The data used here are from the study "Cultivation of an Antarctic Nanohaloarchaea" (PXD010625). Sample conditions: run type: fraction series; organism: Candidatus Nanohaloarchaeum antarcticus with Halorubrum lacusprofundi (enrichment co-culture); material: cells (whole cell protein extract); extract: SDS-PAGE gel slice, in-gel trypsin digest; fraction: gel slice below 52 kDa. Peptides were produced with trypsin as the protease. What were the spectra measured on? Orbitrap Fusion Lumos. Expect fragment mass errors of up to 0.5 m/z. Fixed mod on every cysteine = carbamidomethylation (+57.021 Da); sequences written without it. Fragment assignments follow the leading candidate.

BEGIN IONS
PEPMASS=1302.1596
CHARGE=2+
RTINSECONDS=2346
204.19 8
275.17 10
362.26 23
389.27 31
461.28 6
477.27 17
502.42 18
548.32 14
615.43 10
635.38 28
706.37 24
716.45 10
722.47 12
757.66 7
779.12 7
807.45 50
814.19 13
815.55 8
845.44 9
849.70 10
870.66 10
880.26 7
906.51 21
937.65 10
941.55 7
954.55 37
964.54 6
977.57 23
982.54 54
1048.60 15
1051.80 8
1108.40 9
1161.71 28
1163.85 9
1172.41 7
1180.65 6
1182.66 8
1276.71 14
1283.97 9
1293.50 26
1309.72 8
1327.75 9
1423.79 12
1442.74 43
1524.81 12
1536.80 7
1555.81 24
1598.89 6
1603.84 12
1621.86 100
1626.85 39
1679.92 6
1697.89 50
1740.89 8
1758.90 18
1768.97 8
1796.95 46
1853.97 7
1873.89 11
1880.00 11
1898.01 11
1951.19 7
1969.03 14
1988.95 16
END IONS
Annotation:
mz,ion
204.19,y2 +GK
275.17,y3 +A
362.26,y4 +S
477.27,y5 +D
548.32,y6 +A
635.38,y7 +S
706.37,y8 +A
807.45,y9 +T
906.51,y10 +V
977.57,y11 +A
1048.60,y12 +A
1161.71,y13 +L
1276.71,y14 +D
1423.79,y15 +F
1524.81,y16 +T
1621.86,y17 +P
1758.90,y18 +H
880.26,y18^2
1873.89,y19 +D
937.65,y19^2
1988.95,y20 +D
1108.40,y22^2 +LL
1172.41,y23^2 +Q
389.27,b3 +FIQ
502.42,b4 +L
615.43,b5 +L
845.44,b7 +DD
982.54,b8 +H
1180.65,b10 +PT
1327.75,b11 +F
1442.74,b12 +D
1555.81,b13 +L
1626.85,b14 +A
814.19,b14^2
1697.89,b15 +A
849.70,b15^2
1796.95,b16 +V
1898.01,b17 +T
1969.03,b18 +A
1603.84,y17-18
1740.89,y18-18
964.54,b8-18
1309.72,b11-18
1679.92,b15-18
1880.00,b17-18
1951.19,b18-18
954.55,a8
1598.89,a14
1768.97,a16
1293.50,p-18^2
Rank 1: FIQLLDDHPTFDLAAVTASADSAGK
Estimated confidence: probable
Next best: nothing close
Mods: none
Molecular formula: C116H179N29O39
Intensity explained: 90%
Bonds covered: 22 of 24
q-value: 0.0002
Precursor neutral mass: 2602.305 Da
Residues whose order the peaks leave open: F1-I2, G24-K25